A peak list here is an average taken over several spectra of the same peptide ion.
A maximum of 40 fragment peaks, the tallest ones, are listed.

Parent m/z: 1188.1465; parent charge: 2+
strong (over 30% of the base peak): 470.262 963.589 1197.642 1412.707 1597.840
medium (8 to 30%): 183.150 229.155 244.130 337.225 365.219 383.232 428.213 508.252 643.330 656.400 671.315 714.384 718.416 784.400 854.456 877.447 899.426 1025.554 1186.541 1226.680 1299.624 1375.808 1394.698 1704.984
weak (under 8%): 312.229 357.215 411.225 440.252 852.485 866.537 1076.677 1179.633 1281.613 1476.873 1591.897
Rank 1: EIQHYLDTGELLPPLPLAEVK
Estimated confidence: firm, 99%
Formula: C110H175N25O33 | Taxon: Escherichia coli | Order not fixed by the main ion series: E1-H4, T8-E10, P14-L15, P16-K21
Peaks accounted for:
963.589  y(9)
1412.707  b(12)
656.400  y(6)
1299.624  b(11)
671.315  b(5)
229.155  y(2)-NH3
508.252  b(4)
1186.541  b(10)
643.330  a(5)
1394.698  b(12)-H2O
899.426  b(7)
784.400  b(6)
1704.984  y(16)
357.215  y(3)-H2O
1076.677  y(10)
1591.897  y(15)
411.225  PLAE internal
1281.613  b(11)-H2O
1476.873  y(14)
1179.633  prec-NH3++
866.537  y(8)

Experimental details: Organism of origin: Escherichia coli. The method of fragmentation was HCD.